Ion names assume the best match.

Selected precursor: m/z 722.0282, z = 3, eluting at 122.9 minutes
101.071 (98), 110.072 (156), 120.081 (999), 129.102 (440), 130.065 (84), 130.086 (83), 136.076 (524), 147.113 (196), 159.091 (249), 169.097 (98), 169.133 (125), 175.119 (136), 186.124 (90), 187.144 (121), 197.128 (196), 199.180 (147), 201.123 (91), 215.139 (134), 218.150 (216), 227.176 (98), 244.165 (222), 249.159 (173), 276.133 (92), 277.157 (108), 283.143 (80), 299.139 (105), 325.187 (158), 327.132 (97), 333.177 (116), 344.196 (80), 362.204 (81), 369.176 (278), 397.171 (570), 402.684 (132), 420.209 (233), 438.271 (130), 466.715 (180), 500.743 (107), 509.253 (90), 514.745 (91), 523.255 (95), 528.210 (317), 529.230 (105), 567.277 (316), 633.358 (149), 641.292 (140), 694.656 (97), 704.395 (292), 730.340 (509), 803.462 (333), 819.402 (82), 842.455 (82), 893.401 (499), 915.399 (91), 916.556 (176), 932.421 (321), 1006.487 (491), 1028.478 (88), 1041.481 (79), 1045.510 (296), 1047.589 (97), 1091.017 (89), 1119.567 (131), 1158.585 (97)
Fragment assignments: 147.113: y1 +K, 218.150: y2 +A, 333.177: y3 +D, 420.209: y4 +S, 567.277: y5 +F, 730.340: y6 +Y, 893.401: y7 +Y, 1006.487: y8 +L, 1119.567: y9 +I, 276.133: b3 +GAF, 932.421: b8, 466.715: b8^2+, 1045.510: b9 +L, 523.255: b9^2+, 1158.585: b10 +I, 129.102: y1-H2O, 130.086: y1-NH3, 201.123: y2-NH3, 915.399: b8-NH3, 1028.478: b9-NH3, 514.745: b9-NH3^2+, 101.071: a2, 199.180: int. LI-CO, 227.176: int. LI, 249.159: int. LY-CO, 277.157: int. LY, 299.139: int. YY-CO, 327.132: int. YY, 120.081: imm F, 136.076: imm Y
Proposed peptide: GAFQK[Carbamidomethyl]NNDLILYYFSDAK
Assignment confidence: more likely than not
Competing matches: GAFQKNND[Carbamidomethyl]LILYYFSDAK (less likely)
Same sequence; the site is what is uncertain.
Observed mass: 2163.063 Da

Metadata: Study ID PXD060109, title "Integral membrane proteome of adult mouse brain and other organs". The sample was sourced from Mus musculus. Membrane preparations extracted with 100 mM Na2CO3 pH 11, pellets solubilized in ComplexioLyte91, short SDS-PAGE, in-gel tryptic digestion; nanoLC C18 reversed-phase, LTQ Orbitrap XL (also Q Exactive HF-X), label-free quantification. Recorded for this sample: genotype: wild type; material: intestine; extract: integral membrane fraction (carbonate-extracted); time: adult. Digestion: trypsin.